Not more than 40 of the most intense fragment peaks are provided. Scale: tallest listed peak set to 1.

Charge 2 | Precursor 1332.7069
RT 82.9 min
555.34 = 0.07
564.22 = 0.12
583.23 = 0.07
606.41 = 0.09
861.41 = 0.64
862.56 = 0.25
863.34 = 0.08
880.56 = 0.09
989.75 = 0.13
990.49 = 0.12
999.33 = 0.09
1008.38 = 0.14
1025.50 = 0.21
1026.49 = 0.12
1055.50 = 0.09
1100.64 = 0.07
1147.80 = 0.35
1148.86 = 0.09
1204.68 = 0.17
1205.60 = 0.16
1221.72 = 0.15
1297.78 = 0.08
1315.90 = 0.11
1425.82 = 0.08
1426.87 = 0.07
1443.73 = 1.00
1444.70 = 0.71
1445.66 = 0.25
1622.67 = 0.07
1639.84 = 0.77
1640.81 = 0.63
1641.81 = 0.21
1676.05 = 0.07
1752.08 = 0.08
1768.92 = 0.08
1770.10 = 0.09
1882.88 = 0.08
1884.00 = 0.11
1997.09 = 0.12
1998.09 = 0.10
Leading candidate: AALDALLNNEPVPTQQKPSIGC[Carbamidomethyl]SIK (0.90)
Calculated mass: 2663.3953 Da; Share of listed intensity explained: 79%; Protein's organism: Thermaerobacillus caldiproteolyticus; Precursor neutral mass: 2663.399 Da; Residues the ladder does not order: A1-D4, A5-L6, P11-V12, P13-K17, P18-I20, G21-K25
Peak labels: b6 555.34; y5 564.22; y8 861.41; y8 13C 862.56; y18^2 999.33; b10-NH3 1008.38; b10 1025.50; b10 13C 1026.49; y19^2 1055.50; y10-NH3 1100.64; y21^2 1147.80; b12-NH3 1204.68; b12 1221.72; y13-H2O 1425.82; y13-H2O 13C 1426.87; y13 1443.73; y13 13C 1444.70; y15 1639.84; y15 13C 1640.81; y16 1768.92; y16 13C 1770.10; y17 1882.88; b18-NH3 1884.00; y18 1997.09; y18 13C 1998.09

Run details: Organism(s): Thermaerobacillus caldiproteolyticus. The sample: strain: 1A02591; material: culture supernatant (secretome); medium: casein medium (0.3% casein, 0.2% yeast extract, artificial seawater, pH 7.5); time: 12 h growth at 55°C; extract: TCA/acetone precipitated proteins, trypsin digest; genome: JAEILW000000000. The proteins underwent trypsin digestion. Instrument = LTQ Orbitrap Elite; fragmentation = CID. Fragment masses are of low resolution, good to about 0.5 m/z.